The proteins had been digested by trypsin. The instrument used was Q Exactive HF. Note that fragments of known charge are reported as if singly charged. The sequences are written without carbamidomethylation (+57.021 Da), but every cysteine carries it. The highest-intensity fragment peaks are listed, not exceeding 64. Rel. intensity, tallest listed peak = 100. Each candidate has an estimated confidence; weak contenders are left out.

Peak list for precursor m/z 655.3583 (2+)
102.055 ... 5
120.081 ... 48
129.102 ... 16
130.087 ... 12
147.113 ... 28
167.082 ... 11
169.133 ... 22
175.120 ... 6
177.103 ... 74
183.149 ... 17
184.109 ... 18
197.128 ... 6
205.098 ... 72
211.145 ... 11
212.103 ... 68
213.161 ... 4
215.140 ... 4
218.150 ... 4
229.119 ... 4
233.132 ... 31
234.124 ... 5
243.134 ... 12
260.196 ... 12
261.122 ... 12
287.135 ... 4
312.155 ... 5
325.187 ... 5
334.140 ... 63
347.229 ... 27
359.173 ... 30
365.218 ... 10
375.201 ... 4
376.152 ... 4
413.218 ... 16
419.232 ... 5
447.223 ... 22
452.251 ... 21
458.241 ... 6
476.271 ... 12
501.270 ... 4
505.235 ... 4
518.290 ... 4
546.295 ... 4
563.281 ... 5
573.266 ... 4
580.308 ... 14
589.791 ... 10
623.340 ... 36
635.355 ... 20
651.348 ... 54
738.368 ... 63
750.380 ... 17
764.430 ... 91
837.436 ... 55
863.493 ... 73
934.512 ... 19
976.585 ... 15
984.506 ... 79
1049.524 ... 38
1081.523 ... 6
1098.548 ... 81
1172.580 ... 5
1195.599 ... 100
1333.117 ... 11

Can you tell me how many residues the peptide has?
Peptide length = 12 residues.

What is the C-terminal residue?
That is lysine (K).

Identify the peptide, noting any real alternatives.
1. GFELVIAQSFAK	confident, 99%

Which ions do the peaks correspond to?
147.113: y1, 218.150: y2, 365.218: y3, 452.251: y4, 580.308: y5, 651.348: y6, 764.430: y7, 863.493: y8, 976.585: y9, 205.098: b2, 334.140: b3, 447.223: b4, 546.295: b5, 129.102: y1-H2O, 130.087: y1-NH3, 563.281: y5-NH3, 177.103: a2, 419.232: a4, 287.135: AQS internal, 102.055: E immonium, 120.081: F immonium

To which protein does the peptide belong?
Aspartate aminotransferase (BJF96_g9095, A0AA45AHJ9), residues 283 to 294 (not unique: other genes encoding it, 1).

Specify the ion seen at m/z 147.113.
Peak at m/z 147.113, assigned y1: the last residue (K), charge 1+.

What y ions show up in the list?
y1, y2, y3, y4, y5, y6, y7, y8 and y9.